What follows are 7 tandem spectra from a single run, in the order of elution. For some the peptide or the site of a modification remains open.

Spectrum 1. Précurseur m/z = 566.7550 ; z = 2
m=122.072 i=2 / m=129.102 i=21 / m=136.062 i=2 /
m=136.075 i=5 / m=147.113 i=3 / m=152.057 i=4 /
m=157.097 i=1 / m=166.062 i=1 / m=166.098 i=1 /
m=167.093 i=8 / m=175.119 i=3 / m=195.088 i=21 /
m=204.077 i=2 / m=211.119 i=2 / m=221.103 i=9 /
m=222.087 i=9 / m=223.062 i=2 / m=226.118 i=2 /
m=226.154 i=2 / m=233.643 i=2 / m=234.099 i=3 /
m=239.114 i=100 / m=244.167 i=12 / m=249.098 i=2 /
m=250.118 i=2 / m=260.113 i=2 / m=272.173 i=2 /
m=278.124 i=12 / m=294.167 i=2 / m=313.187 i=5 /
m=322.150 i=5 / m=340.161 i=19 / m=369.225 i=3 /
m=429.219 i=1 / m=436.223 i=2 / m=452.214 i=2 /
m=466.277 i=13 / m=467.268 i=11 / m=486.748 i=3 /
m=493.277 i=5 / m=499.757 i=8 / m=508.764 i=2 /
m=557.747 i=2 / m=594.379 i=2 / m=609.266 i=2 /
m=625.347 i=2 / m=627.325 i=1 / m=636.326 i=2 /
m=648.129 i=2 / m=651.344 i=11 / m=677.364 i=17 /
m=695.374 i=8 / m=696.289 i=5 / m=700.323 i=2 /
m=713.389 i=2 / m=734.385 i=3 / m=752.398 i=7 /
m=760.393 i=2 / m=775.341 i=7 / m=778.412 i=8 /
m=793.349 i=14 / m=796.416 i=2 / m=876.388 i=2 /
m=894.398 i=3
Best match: THTPSPTS[Phospho]PK [firm]
Monoisotopic mass: 1131.4962 Da | Taxon: Mus musculus
What each peak is: 147.113 (y1), 244.167 (y2), 609.266 (y5), 696.289 (y6), 793.349 (y7), 894.398 (y8), 239.114 (b2), 340.161 (b3), 129.102 (y1-H2O), 226.154 (y2-H2O), 313.187 (y3-H3PO4), 695.374 (y7-H3PO4), 775.341 (y7-H2O), 796.416 (y8-H3PO4), 876.388 (y8-H2O), 221.103 (b2-H2O), 322.150 (b3-H2O), 211.119 (a2), 557.747 (p-H2O++)

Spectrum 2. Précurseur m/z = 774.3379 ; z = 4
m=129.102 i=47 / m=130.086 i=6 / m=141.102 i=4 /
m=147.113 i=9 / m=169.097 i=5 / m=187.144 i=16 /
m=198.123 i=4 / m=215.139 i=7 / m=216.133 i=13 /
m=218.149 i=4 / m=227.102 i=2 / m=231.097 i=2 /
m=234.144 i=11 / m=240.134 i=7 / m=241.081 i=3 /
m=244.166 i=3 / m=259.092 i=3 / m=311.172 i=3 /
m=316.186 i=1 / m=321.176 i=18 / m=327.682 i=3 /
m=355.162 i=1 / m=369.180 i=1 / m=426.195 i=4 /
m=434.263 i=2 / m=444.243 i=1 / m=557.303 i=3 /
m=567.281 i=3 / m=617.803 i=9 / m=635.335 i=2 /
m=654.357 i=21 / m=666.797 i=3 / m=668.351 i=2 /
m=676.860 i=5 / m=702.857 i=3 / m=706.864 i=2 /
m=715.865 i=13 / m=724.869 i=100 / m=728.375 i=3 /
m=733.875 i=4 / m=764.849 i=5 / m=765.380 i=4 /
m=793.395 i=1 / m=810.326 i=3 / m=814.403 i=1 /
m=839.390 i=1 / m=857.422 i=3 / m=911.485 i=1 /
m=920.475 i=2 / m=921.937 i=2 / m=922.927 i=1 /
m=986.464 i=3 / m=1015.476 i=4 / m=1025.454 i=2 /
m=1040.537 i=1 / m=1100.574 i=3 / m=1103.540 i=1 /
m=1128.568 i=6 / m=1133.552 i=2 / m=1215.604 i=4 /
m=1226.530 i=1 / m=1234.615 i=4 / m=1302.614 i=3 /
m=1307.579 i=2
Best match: SKPAAADS[Phospho]EGEEEEEDTAKEKEPPQQGK [good]; else S[Phospho]KPAAADSEGEEEEEDTAKEKEPPQQGK [speculative]
Monoisotopic mass: 3093.3299 Da | Taxon: Mus musculus
What each peak is for the leading candidate: 147.113 (y1), 557.303 (y5), 654.357 (y6), 327.682 (y6++), 911.485 (y8), 1040.537 (y9), 728.375 (y13++), 857.422 (y15++), 921.937 (y16++), 986.464 (y17++), 216.133 (b2), 129.102 (y1-H2O), 130.086 (y1-NH3), 765.380 (y7-H2O), 198.123 (b2-H2O), 839.390 (b9-H3PO4), 1025.454 (b11-H3PO4)

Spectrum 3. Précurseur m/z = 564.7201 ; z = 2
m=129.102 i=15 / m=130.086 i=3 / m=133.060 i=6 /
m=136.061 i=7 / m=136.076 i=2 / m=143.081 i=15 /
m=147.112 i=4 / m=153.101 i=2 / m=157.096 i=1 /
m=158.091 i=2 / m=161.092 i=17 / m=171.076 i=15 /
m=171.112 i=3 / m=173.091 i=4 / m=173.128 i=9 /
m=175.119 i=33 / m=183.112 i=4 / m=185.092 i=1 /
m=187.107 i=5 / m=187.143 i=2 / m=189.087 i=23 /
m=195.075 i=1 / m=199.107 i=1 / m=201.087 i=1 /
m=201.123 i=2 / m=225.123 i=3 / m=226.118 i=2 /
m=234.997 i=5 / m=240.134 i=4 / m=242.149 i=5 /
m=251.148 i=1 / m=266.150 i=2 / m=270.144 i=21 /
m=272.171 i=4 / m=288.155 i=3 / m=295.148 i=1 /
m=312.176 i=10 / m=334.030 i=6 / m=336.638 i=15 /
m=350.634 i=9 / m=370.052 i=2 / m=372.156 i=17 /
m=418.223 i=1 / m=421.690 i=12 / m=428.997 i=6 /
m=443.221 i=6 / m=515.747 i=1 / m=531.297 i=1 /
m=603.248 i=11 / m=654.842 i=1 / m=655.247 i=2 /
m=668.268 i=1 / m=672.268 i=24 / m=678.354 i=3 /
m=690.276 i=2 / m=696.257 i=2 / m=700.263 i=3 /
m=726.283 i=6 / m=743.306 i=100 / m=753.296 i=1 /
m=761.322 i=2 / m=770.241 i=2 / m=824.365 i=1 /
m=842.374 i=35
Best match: STVAS[Phospho]C[Carbamidomethyl]MHR [firm]
Monoisotopic mass: 1127.4253 Da | Taxon: Mus musculus
What each peak is: 175.119 (y1), 312.176 (y2), 443.221 (y3), 603.248 (y4), 770.241 (y5), 189.087 (b2), 288.155 (b3), 158.091 (y1-NH3), 295.148 (y2-NH3), 672.268 (y5-H3PO4), 336.638 (y5-H3PO4++), 743.306 (y6-H3PO4), 372.156 (y6-H3PO4++), 842.374 (y7-H3PO4), 421.690 (y7-H3PO4++), 171.076 (b2-H2O), 270.144 (b3-H2O), 161.092 (a2), 171.112 (internal VA), 173.128 (internal TV-CO), 183.112 (internal TV-H2O), 201.123 (internal TV)

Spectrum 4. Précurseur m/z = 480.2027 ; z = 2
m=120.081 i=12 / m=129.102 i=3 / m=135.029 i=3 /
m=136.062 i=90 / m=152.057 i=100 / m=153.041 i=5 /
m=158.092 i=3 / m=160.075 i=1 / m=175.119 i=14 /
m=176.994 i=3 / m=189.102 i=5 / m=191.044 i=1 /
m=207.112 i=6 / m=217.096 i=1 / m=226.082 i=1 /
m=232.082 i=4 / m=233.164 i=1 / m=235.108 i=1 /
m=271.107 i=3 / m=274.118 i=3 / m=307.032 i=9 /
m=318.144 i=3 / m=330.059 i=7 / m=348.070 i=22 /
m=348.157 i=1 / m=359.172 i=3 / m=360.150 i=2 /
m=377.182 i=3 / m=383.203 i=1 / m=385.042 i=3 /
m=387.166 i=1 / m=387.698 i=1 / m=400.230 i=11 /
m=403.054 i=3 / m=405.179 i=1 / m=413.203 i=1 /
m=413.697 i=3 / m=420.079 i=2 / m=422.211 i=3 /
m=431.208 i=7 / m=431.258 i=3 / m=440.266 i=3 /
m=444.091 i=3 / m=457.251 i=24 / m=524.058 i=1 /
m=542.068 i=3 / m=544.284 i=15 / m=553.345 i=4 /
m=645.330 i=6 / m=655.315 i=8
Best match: S[Phospho]FTSGPGAR [good]
Monoisotopic mass: 958.3910 Da | Taxon: Mus musculus
What each peak is: 175.119 (y1), 400.230 (y4), 457.251 (y5), 544.284 (y6), 645.330 (y7), 158.092 (y1-NH3), 383.203 (y4-NH3), 387.698 (y8-H2O++), 217.096 (b2-H3PO4), 318.144 (b3-H3PO4), 405.179 (b4-H3PO4), 120.081 (imm(F))

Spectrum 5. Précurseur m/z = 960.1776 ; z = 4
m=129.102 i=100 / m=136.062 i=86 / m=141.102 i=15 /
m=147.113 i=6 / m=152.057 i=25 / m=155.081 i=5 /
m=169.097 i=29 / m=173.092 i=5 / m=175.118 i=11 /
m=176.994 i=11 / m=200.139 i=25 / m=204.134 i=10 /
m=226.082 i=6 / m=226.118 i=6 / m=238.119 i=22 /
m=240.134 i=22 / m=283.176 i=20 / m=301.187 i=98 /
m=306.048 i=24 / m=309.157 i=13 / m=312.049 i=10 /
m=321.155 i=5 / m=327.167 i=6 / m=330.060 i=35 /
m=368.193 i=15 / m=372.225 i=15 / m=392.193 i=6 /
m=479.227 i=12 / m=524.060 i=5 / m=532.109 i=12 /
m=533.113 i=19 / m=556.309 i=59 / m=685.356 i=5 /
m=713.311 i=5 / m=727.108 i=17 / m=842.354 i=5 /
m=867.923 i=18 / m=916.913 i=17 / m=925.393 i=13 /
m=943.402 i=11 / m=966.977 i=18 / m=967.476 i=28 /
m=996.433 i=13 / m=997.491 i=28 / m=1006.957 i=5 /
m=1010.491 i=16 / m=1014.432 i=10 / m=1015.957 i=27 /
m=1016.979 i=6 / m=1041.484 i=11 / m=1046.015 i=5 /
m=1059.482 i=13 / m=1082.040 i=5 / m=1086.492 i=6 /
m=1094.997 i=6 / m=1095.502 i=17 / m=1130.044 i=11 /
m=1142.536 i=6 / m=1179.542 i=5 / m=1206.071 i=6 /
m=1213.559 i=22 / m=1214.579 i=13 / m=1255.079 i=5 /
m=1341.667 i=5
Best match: AKPAAQSEEETATS[Phospho]PAASPTPQSAERS[Phospho]PSQEPSAPGK [fair]; else AKPAAQSEEETATS[Phospho]PAASPTPQS[Phospho]AERSPSQEPSAPGK [speculative]
Taxon: Mus musculus
What each peak is for the leading candidate: 147.113 (y1), 204.134 (y2), 301.187 (y3), 372.225 (y4), 556.309 (y6), 685.356 (y7), 997.491 (y10), 916.913 (y17++), 1015.957 (y19++), 1059.482 (y20++), 1094.997 (y21++), 200.139 (b2), 1041.484 (b10), 1142.536 (b11), 1213.559 (b12), 129.102 (y1-H2O), 283.176 (y3-H2O), 867.923 (y17-H3PO4++), 966.977 (y19-H3PO4++), 1006.957 (y19-H2O++), 1010.491 (y20-H3PO4++), 1046.015 (y21-H3PO4++), 1086.492 (y21-NH3++), 1130.044 (y23-H3PO4++), 226.118 (internal APG), 240.134 (internal PAA), 309.157 (internal TPQ-H2O), 327.167 (internal TPQ), 368.193 (internal PAAQ), 967.476 (y19-H3PO4++ isotope)

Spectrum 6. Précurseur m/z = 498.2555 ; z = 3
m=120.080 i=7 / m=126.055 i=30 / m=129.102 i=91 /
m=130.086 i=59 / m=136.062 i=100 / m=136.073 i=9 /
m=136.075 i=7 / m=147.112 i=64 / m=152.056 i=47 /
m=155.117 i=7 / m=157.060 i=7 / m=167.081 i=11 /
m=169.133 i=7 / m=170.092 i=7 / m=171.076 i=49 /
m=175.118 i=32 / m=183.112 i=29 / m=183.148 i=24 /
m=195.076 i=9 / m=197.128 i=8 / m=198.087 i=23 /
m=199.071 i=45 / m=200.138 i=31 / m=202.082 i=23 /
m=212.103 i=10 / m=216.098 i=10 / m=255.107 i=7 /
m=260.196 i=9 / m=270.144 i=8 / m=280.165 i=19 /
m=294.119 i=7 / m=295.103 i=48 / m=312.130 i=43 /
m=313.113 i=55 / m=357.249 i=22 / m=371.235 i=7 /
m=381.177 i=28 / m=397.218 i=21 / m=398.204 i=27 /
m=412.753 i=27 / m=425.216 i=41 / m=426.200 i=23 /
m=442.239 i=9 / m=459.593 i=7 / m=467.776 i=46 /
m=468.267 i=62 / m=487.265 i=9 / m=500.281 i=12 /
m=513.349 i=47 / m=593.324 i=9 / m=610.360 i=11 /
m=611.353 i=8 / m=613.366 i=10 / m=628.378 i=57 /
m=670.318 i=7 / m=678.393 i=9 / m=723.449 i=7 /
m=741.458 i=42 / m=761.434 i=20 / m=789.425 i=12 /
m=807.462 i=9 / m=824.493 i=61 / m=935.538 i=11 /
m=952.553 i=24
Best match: QSNIQT[Phospho]LDRPIK [firm]
Monoisotopic mass: 1491.7447 Da | Taxon: Mus musculus
What each peak is: 147.112 (y1), 260.196 (y2), 357.249 (y3), 513.349 (y4), 628.378 (y5), 741.458 (y6), 371.235 (y6++), 216.098 (b2), 129.102 (y1-H2O), 130.086 (y1-NH3), 610.360 (y5-H2O), 611.353 (y5-NH3), 723.449 (y6-H2O), 824.493 (y7-H3PO4), 412.753 (y7-H3PO4++), 952.553 (y8-H3PO4), 198.087 (b2-H2O), 199.071 (b2-NH3), 312.130 (b3-H2O), 313.113 (b3-NH3), 425.216 (b4-H2O), 426.200 (b4-NH3), 202.082 (internal SN), 295.103 (internal T[Phospho]L)

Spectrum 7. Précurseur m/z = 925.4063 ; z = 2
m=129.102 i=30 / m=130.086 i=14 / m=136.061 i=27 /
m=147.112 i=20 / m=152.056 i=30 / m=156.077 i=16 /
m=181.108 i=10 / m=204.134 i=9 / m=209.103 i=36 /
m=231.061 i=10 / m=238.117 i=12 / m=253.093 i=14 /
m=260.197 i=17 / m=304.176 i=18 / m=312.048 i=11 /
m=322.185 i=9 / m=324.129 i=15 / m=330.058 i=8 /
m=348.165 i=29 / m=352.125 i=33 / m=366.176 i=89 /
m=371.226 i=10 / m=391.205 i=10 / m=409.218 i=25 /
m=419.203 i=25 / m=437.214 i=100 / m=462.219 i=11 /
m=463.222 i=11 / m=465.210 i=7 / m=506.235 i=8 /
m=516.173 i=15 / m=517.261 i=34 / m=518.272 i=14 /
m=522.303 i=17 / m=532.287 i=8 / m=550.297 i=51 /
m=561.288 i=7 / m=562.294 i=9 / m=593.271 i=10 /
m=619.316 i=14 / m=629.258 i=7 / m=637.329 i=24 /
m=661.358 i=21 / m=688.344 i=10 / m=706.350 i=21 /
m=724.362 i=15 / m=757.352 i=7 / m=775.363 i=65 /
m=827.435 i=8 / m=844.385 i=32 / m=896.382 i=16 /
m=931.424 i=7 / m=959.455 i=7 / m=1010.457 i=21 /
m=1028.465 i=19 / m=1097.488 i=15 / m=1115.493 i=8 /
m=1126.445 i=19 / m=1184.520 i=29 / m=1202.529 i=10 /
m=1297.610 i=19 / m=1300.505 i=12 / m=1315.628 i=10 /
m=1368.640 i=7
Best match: LDHALSSPSS[Phospho]PC[Carbamidomethyl]EEIK [good]
Monoisotopic mass: 1848.7965 Da | Taxon: Mus musculus
What each peak is: 147.112 (y1), 260.197 (y2), 775.363 (y6), 1126.445 (y9), 1300.505 (y11), 366.176 (b3), 437.214 (b4), 550.297 (b5), 637.329 (b6), 724.362 (b7), 129.102 (y1-H2O), 130.086 (y1-NH3), 371.226 (y3-H2O), 757.352 (y6-H2O), 844.385 (y7-H3PO4), 931.424 (y8-H3PO4), 1028.465 (y9-H3PO4), 1115.493 (y10-H3PO4), 1202.529 (y11-H3PO4), 1315.628 (y12-H3PO4), 348.165 (b3-H2O), 419.203 (b4-H2O), 532.287 (b5-H2O), 619.316 (b6-H2O), 706.350 (b7-H2O), 409.218 (a4), 522.303 (a5), 181.108 (internal HA-CO), 209.103 (internal HA), 253.093 (internal DH), 322.185 (internal HAL), 324.129 (internal DHA), 516.173 (internal PC[Carbamidomethyl]EE), 629.258 (internal PC[Carbamidomethyl]EEI)

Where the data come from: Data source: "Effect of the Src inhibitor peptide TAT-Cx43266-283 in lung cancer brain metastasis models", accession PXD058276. The analysed material came from Mus musculus. Lysis in 8 M urea/HEPES with phosphatase inhibitors, reduction with DTT, alkylation with iodoacetamide, immobilized trypsin digestion, AssayMAP Bravo desalting and TiO2 phosphopeptide enrichment; LC-MS/MS on a Q Exactive. Conditions of this sample: extract: phosphopeptides (titanium dioxide enrichment). Digestion protease: trypsin. Analysis was carried out on Q Exactive.